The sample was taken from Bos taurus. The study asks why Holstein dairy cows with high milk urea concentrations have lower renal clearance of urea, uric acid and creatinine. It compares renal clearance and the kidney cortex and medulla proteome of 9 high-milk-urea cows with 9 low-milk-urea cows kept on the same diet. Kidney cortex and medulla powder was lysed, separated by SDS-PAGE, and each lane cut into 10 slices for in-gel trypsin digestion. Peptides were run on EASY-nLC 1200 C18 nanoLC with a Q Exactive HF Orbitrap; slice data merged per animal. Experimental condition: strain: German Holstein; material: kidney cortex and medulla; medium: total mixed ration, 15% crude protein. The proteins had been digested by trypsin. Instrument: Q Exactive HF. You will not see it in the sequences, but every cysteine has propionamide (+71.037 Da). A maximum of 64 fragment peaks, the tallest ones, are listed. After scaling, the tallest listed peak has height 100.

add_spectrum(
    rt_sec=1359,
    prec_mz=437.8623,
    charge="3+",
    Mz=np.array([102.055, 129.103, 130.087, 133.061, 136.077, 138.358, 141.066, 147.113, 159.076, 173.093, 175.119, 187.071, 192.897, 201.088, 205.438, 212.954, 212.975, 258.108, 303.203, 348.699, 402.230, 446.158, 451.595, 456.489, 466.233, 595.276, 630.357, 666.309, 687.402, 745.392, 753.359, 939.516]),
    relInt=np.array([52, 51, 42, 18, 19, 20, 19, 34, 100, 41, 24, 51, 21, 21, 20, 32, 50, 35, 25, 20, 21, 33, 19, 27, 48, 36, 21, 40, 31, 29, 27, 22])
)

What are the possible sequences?
NSEDLSAETM[Oxidation]AK (0.99)

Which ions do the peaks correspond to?
y1 at 147.113 | y4 at 466.233 | y5 at 595.276 | y6 at 666.309 | y7 at 753.359 | b4 at 446.158 | y1-H2O at 129.103 | y1-NH3 at 130.087 | imm E at 102.055